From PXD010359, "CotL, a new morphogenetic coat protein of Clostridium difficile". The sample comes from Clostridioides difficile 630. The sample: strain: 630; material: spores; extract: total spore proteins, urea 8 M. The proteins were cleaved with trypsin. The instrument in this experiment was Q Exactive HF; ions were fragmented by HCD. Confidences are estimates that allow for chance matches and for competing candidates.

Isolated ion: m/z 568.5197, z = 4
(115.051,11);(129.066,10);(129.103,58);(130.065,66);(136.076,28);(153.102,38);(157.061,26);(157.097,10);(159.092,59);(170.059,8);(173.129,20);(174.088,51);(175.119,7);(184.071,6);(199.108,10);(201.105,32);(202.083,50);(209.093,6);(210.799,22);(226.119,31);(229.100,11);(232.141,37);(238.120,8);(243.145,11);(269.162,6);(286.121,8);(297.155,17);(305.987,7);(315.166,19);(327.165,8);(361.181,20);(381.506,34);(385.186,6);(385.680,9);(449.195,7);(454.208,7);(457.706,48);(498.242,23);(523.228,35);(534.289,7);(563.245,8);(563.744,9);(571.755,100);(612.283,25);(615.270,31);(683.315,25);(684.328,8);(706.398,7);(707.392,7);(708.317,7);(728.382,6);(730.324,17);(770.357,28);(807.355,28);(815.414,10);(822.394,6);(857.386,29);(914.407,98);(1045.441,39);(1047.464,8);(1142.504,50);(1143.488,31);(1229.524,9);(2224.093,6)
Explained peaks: {"y1": 175.12, "y2": 232.14, "y3": 361.18, "y4": 498.24, "y5": 612.28, "y6": 683.32, "y7": 770.36, "y7^2+": 385.68, "y8": 857.39, "y9": 914.41, "y9^2+": 457.71, "y10": 1045.44, "y10^2+": 523.23, "y11": 1142.50, "y11^2+": 571.76, "y11^3+": 381.51, "y12": 1229.52, "y12^2+": 615.27, "y13^2+": 708.32, "y15^2+": 807.36, "b2": 202.08, "b3": 315.17, "y9-NH3^2+": 449.20, "y11-NH3^2+": 563.25, "b2-H2O": 184.07, "b3-H2O": 297.16, "a2": 174.09, "internal PT": 199.11, "internal PM-CO": 201.11, "internal PM": 229.10, "internal NK": 243.15, "internal PMG": 286.12, "internal PTW": 385.19, "W immonium": 159.09, "y11-NH3^2+ isotope": 563.74}
First choice: NSLTNKPTWSPMGSSANHEGR
How sure: 99%
Monoisotopic mass: 2270.0498 Da
Mass error: -0.1 ppm
Explained intensity: 67%
Bond coverage: 16 of 20
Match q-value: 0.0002
Protein: Coenzyme A disulfide reductase (CoA-disulfide reductase) (CoADR) (CD630_17970, Q187A7)
Location: 288-308
Species: Clostridioides difficile
Observed mass: 2270.050 Da
Order taken from the database: N1-S2, T4-K6, P7-T8